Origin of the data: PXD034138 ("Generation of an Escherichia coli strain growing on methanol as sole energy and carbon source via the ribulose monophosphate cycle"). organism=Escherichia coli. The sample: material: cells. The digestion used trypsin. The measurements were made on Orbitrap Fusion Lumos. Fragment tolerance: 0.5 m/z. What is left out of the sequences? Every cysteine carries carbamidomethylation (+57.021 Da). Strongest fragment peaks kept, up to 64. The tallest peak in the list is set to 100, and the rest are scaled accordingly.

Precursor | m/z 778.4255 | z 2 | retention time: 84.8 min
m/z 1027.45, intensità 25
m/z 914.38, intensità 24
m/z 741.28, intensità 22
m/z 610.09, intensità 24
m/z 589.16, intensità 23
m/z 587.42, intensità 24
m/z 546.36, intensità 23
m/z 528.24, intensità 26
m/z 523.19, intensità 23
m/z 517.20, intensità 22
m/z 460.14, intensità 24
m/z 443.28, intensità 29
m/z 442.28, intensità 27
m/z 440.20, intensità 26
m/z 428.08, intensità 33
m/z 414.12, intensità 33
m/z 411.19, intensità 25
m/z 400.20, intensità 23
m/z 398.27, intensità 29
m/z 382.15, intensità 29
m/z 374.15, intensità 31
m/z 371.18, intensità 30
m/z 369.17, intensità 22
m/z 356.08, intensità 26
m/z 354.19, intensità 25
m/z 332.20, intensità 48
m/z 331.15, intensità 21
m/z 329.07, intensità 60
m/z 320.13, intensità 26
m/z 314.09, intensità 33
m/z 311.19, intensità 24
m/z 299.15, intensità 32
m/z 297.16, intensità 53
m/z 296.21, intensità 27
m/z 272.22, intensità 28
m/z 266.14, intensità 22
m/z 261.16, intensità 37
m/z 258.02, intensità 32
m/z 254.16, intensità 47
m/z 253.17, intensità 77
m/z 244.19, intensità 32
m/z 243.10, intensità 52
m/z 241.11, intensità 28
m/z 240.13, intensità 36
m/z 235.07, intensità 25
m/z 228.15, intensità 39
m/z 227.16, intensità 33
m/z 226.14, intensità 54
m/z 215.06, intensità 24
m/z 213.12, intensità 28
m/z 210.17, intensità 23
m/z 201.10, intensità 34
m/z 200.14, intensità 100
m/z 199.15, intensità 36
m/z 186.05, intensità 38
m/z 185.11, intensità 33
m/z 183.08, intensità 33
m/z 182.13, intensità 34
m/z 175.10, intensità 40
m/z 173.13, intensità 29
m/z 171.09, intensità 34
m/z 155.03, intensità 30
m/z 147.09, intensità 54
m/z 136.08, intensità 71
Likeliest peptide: not identified